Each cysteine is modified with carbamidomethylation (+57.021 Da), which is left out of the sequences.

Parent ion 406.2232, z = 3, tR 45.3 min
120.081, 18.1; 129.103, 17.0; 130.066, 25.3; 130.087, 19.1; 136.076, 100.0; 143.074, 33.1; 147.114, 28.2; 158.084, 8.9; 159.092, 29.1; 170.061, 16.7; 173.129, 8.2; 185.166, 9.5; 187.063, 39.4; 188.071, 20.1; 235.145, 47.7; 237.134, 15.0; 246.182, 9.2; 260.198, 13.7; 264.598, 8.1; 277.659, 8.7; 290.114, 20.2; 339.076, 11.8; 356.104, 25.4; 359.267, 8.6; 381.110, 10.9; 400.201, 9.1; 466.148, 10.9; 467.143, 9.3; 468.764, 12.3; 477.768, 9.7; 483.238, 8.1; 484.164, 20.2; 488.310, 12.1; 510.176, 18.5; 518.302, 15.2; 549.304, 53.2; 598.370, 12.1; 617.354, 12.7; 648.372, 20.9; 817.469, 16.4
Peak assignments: y1 +K = 147.11, y2 +V = 246.18, y3 +L = 359.27, y4 +E = 488.31, y5 +E = 617.35, y7 +TV = 817.47, y8 2+ +H = 477.77, b3 +YVH = 400.20, y1-H2O = 129.10, y1-NH3 = 130.09, y8-H2O 2+ = 468.76, y9-H2O 2+ = 518.30, b4-H2O = 483.24, a2 = 235.15, imm Y = 136.08
Leading candidate: YVHTVEELVK
Confidence in the match: 99%
Next best: none close
Mods: none
Elemental formula: C56H89N13O17
Theoretical neutral mass: 1215.6499 Da
Error: -1.8 ppm
Matched intensity: 41%
Cleavages seen: 7 of 9
Precursor neutral mass: 1215.648 Da
Order not shown by the fragments: Y1-V2, T4-V5

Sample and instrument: The protease used was trypsin. Acquisition: HCD on Q Exactive.